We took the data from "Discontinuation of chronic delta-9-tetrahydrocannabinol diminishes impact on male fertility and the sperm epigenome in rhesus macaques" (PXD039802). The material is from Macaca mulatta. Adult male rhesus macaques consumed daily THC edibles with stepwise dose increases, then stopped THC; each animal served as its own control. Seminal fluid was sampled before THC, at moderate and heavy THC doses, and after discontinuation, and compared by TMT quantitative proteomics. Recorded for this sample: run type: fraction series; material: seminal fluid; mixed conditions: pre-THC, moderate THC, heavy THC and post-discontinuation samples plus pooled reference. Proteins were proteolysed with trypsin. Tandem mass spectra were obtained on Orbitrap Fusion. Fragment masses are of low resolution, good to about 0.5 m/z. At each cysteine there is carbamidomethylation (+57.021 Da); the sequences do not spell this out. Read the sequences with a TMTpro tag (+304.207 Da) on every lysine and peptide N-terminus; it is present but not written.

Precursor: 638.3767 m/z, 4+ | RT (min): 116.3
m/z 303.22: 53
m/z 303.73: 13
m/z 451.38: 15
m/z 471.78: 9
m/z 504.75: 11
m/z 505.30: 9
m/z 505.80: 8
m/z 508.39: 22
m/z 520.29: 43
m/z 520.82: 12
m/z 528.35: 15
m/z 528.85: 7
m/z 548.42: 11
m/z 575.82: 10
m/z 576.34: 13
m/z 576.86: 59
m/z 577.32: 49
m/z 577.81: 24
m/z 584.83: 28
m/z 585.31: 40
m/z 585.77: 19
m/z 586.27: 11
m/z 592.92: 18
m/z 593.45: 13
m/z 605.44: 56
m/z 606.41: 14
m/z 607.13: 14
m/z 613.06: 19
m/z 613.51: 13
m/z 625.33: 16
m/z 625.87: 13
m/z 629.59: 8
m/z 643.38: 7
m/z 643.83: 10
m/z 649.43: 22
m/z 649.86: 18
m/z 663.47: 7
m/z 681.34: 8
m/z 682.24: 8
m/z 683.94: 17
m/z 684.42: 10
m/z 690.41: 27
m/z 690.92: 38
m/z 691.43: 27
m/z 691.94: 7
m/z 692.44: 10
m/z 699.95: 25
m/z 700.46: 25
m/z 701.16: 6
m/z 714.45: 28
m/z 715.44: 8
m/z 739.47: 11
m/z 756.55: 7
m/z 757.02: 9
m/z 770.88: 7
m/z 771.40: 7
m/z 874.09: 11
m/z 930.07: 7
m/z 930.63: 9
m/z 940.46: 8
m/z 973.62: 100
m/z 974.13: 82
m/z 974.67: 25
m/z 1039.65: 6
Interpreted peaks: b14++ at 973.62 | b7++ at 576.86 | y3 at 605.44 | y3++ at 303.22 | b6++ at 520.29 | b3 at 714.45 | y10++ at 699.95 | y2 at 508.39 | y8++ at 592.92 | b9++ at 683.94 | y1 at 451.38 | y3 isotope at 606.41 | b3 isotope at 715.44 | b5 at 940.46 | b13++ at 930.07 | y9++ at 643.38 | y11++ at 756.55 | b6 at 1039.65
Proposed peptides:
1) YVFPEVLLTEIHLSPGK (confidence 0.99)
Modifications: only the fixed ones
Precursor error: +0.9 ppm
Intensity explained: 39%
Backbone bonds with an ion: 10 of 16
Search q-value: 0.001
Neutral mass: 2549.478 Da
Stretches of unproven order: Y1-F3, P4-E5, E10-L13